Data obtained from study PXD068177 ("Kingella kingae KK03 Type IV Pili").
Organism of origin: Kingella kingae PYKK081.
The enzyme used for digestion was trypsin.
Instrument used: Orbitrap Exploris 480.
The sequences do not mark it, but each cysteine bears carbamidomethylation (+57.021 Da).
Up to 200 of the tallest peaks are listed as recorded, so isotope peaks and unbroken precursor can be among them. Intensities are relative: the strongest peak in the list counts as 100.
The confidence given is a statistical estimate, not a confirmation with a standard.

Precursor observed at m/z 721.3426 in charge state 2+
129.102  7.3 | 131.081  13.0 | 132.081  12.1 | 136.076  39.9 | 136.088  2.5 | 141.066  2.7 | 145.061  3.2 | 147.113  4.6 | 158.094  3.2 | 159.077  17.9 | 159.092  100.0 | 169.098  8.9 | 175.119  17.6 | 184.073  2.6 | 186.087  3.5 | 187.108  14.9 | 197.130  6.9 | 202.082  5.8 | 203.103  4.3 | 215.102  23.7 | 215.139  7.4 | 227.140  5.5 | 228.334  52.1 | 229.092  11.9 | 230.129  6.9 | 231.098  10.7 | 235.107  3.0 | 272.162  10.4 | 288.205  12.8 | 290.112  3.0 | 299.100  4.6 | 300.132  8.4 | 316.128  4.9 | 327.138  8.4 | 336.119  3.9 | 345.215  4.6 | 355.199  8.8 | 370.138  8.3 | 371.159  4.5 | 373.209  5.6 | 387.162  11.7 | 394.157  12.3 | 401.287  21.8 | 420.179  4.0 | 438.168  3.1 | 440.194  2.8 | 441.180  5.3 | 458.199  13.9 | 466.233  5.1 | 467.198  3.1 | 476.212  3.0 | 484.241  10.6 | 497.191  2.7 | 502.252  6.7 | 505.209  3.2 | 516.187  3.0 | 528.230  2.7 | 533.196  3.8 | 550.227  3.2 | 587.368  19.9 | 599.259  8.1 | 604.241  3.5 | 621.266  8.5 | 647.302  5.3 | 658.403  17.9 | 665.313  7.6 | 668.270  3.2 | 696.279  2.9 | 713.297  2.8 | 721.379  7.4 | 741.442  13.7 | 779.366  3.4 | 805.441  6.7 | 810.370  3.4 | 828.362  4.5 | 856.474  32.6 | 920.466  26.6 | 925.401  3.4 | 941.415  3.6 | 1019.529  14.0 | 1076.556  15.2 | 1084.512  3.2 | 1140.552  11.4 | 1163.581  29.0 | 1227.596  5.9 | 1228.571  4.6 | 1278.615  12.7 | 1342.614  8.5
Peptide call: VDSGYDM[+15.9949]AWLIR - 0.99
Formula: C64H96N16O20S
Precursor error: -0.1 ppm
From protein: Predicted O-linked N-acetylglucosamine transferase, SPINDLY family (NCTC10529_01246, A0AAX2J3U6)
Neutral mass: 1440.671 Da
Residues the ladder does not order: G4-Y5
Annotated peaks: 136.076 -> imm. Y, 158.094 -> y1-NH3, 159.092 -> imm. W, 175.119 -> y1, 187.108 -> a2, 215.102 -> b2, 288.205 -> y2, 336.119 -> int(GYD), 401.287 -> y3, 587.368 -> y4, 658.403 -> y5, 741.442 -> y6-CH4SO, 805.441 -> y6, 856.474 -> y7-CH4SO, 920.466 -> y7, 1019.529 -> y8-CH4SO, 1076.556 -> y9-CH4SO, 1140.552 -> y9, 1163.581 -> y10-CH4SO, 1227.596 -> y10, 1278.615 -> y11-CH4SO, 1342.614 -> y11